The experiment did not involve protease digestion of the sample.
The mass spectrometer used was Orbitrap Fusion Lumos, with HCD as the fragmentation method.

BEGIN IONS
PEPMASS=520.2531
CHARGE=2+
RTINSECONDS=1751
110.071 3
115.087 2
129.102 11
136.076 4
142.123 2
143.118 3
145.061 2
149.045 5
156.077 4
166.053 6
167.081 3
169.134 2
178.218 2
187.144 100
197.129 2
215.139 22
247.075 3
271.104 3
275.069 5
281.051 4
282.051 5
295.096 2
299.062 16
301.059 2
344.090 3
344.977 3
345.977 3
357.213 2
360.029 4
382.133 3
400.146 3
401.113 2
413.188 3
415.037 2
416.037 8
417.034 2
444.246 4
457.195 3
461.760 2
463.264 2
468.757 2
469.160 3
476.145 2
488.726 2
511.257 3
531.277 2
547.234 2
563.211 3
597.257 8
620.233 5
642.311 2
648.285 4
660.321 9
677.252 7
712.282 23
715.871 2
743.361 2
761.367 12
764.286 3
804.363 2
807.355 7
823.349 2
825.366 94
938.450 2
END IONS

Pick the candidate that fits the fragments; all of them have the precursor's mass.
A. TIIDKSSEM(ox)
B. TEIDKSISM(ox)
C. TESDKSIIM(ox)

Option A. Matched b and y ions by option: 9 for A, 2 for B and 4 for C.

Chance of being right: 99%
Peak annotations: 187.144 = a2, 825.366 = y7, 712.282 = y6, 215.139 = b2, 761.367 = y7-CH4SO, 597.257 = y5, 807.355 = y7-H2O, 166.053 = y1, 444.246 = int IDKS, 648.285 = y6-CH4SO, 413.188 = y7^2, 469.160 = y4, 295.096 = y2, 357.213 = int IDK, 938.450 = y8, 197.129 = b2-H2O